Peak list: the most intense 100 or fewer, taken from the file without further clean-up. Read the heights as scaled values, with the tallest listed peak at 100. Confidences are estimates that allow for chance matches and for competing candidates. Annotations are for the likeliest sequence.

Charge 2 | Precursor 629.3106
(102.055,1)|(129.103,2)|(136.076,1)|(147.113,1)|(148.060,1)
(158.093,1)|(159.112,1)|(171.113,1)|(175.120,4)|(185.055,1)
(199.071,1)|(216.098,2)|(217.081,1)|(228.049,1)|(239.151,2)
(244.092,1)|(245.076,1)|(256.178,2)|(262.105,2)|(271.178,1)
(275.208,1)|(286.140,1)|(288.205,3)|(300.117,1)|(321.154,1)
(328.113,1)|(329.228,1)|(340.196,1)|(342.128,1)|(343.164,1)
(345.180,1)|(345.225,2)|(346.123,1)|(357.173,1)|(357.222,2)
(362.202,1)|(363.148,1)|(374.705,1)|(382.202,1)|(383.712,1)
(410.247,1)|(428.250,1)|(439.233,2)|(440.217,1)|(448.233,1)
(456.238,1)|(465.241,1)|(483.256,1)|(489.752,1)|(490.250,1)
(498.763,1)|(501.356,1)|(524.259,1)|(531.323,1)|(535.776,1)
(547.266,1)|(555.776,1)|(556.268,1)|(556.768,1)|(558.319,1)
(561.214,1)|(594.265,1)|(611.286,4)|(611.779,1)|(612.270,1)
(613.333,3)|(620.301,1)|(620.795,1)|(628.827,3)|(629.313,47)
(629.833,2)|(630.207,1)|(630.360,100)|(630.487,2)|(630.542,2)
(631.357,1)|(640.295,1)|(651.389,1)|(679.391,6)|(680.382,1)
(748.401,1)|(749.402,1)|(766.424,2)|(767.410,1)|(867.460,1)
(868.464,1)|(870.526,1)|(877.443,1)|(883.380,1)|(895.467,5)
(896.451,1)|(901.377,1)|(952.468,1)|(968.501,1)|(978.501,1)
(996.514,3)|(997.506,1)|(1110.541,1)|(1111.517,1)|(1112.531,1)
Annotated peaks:
m/z 148.060: y1 +E
m/z 262.105: y2 +N
m/z 363.148: y3 +T
m/z 901.377: y8
m/z 256.178: b2 +VR
m/z 357.222: b3 +T
m/z 679.391: b6 +PPQ
m/z 340.196: b6++
m/z 766.424: b7 +S
m/z 383.712: b7++
m/z 895.467: b8 +E
m/z 448.233: b8++
m/z 996.514: b9 +T
m/z 498.763: b9++
m/z 1110.541: b10 +N
m/z 555.776: b10++
m/z 244.092: y2-H2O
m/z 245.076: y2-NH3
m/z 346.123: y3-NH3
m/z 561.214: y5-H2O
m/z 883.380: y8-H2O
m/z 239.151: b2-NH3
m/z 748.401: b7-H2O
m/z 374.705: b7-H2O++
m/z 877.443: b8-H2O
m/z 439.233: b8-H2O++
m/z 978.501: b9-H2O
m/z 489.752: b9-H2O++
m/z 547.266: b10-NH3++
m/z 329.228: a3
m/z 651.389: a6
m/z 867.460: a8
m/z 620.301: prec-H2O++
m/z 199.071: internal-SE-H2O
m/z 216.098: internal-QS
m/z 217.081: internal-SE
m/z 640.295: internal-PPQSET
m/z 102.055: imm E
m/z 490.250: b9-H2O++ iso1
m/z 749.402: b7-H2O iso1
m/z 868.464: a8 iso1
Possible sequences:
1. VRTPPQSETNE | 0.99
PTMs: none
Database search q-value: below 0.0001
Protein match: Ferritin (MMP1159, Q6LY34)
Position in protein: 161-171
Taxon: Methanococcus maripaludis
Neutral mass: 1256.607 Da
Order taken from the database: V1-R2, P4-Q6

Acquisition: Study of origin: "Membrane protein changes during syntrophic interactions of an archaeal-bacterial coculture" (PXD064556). The study covers Nitratidesulfovibrio vulgaris str. Hildenborough and Methanococcus maripaludis S2. Conditions of this sample: material: whole cells; medium: CCMA medium, anaerobic, 37 °C; time: stationary phase. Digestion protease: trypsin. Fragmentation was carried out by HCD, with Orbitrap Exploris 480 as the instrument.